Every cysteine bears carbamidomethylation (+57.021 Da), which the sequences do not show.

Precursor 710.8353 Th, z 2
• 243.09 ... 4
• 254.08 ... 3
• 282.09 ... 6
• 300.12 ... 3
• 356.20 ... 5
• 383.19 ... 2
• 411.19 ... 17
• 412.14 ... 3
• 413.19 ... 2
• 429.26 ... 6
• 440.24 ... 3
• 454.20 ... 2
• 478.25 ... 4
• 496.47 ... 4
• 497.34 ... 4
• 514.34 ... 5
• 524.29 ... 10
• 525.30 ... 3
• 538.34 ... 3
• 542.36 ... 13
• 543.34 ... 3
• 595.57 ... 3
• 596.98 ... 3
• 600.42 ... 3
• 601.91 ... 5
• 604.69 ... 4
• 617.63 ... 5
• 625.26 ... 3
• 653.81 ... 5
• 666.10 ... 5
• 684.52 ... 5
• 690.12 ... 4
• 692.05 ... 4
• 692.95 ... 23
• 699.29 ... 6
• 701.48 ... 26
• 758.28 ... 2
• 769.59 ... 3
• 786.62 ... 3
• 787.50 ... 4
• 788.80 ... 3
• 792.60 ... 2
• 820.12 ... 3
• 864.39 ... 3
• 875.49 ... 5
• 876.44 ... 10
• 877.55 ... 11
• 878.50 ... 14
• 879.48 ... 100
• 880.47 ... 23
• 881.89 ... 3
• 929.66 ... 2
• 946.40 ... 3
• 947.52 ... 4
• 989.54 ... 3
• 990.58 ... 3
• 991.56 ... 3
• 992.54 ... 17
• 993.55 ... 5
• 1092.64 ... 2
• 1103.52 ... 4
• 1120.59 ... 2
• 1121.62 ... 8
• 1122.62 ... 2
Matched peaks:
y4 538.34
y7 +PED 879.48
y7^2 440.24
y8 +L 992.54
y9 +E 1121.62
b3 +EGL 300.12
b4 +E 429.26
b5 +L 542.36
y9-H2O 1103.52
b4-H2O 411.19
b5-H2O 524.29
a5 514.34
b4-H2O M+1 412.14
b5-H2O M+1 525.30
b5 M+1 543.34
y7 M+1 880.47
y8 M+1 993.55
y9 M+1 1122.62
Peptide: EGLELPEDEEEK[Label:2H(4)]
Probability: 90%
Cleavages seen: 4 of 11 | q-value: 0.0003 | Order not shown by the fragments: E1-L3, P6-D8, E9-K12

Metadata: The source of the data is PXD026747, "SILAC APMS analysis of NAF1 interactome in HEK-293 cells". The sample material stems from Homo sapiens. Conditions of this sample: strain: Flp-In T-REx 293; material: cells; time: 3 h induction. Proteins were cut into peptides with trypsin. For these measurements the instrument was LTQ Orbitrap Elite. Fragment masses are of low resolution, good to about 0.5 m/z.